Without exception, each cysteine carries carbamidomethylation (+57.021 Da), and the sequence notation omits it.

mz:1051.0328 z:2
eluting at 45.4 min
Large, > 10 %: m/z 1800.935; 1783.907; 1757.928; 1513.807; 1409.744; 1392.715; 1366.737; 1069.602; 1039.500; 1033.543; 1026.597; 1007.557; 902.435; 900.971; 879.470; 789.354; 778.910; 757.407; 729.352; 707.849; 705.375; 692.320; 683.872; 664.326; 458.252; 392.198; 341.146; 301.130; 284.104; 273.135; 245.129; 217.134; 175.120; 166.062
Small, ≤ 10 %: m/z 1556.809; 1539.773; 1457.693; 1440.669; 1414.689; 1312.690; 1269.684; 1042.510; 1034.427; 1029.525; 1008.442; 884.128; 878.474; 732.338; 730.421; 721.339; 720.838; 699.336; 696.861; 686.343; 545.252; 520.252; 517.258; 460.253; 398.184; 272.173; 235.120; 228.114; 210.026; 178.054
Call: YHPFFPGGEPLEVK(carb)VGER, 60%; alternatively something else, 40%
Neutral mass: 2100.051 Da
Fragment assignments:
b2: 301.130
y13: 1409.744
y13-NH3: 1392.715
int. PFF: 392.198
y16-NH3: 1783.907
y1: 175.120
a2: 273.135
y9: 1069.602
b5: 692.320
y16: 1800.935
y13++: 705.375
y14++: 778.910
int. PGGE: 341.146
a5: 664.326
y16++: 900.971
b4: 545.252
precursor-NH3++: 1042.510
y14: 1556.809
y12: 1312.690
b3: 398.184
y14-NH3: 1539.773
y4: 460.253
y6: 730.421
y13-NH3++: 696.861
a4: 517.258

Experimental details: Source organism: Candidatus Nitrospira inopinata. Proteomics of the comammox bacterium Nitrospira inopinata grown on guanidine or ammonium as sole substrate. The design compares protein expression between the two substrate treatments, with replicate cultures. Proteins were cut into peptides with trypsin. Precursors were fragmented using HCD; instrument: Q Exactive HF.